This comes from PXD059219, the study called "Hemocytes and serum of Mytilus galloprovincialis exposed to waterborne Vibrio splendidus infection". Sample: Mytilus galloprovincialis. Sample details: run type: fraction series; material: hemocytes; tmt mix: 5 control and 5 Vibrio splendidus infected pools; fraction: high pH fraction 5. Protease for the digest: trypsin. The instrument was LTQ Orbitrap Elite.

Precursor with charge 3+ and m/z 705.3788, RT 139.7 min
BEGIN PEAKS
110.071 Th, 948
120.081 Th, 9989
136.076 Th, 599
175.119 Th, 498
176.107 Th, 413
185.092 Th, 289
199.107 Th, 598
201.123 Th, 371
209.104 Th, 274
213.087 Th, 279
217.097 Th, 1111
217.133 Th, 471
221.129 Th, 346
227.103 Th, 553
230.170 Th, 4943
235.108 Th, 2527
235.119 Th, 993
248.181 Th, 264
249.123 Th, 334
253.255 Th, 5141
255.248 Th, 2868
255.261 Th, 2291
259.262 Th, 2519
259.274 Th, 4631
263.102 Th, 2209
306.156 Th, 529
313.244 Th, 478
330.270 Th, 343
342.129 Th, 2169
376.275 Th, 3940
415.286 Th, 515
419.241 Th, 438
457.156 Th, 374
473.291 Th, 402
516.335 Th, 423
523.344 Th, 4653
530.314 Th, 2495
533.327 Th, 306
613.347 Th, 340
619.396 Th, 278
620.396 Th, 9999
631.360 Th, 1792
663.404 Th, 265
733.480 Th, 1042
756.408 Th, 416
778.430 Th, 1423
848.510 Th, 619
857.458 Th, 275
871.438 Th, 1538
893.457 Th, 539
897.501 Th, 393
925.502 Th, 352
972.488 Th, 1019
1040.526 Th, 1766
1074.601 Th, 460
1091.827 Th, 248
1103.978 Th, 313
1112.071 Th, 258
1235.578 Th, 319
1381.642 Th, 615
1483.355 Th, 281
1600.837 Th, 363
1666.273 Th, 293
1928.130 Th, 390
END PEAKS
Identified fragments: {"y1": 376.275, "y2": 523.344, "y3": 620.396, "y4": 733.480, "y5": 848.510, "y7": 1074.601, "b2": 263.102, "b6": 925.502, "b7": 1040.526, "b10": 1381.642, "a2": 235.108, "a6": 897.501, "int. DP-CO": 185.092, "int. PE-CO": 199.107, "int. DP": 213.087, "int. FT-CO": 221.129, "int. PE": 227.103, "int. FT": 249.123, "int. DPE": 342.129, "int. GK(tmt)": 415.286, "int. DPED": 457.156, "int. K(tmt)D": 473.291, "int. TGK(tmt)": 516.335, "int. GK(tmt)D": 530.314, "int. TGK(tmt)D": 631.360, "int. FTGK(tmt)": 663.404, "imm F": 120.081, "whole tag": 230.170}
Plausible peptides:
- FDFTGK(tmt)DPEDLPFK(tmt), 99%
PTMs: a TMT 6/10/11-plex tag on K6 and a TMT 6/10/11-plex tag on K14
Chemical formula: C94[13C]8H150N18[15N]2O28
Theoretical neutral mass: 2113.1138 Da
Precursor mass error: +0.4 ppm
Matched intensity: 62%
Bond coverage: 8 of 13
Protein: Proto-oncogene C-crk (MGAL_10B014423, A0A8B6EKI7)
Observed mass: 2113.115 Da
Order not shown by the fragments: F1-D2, F3-K6, P8-E9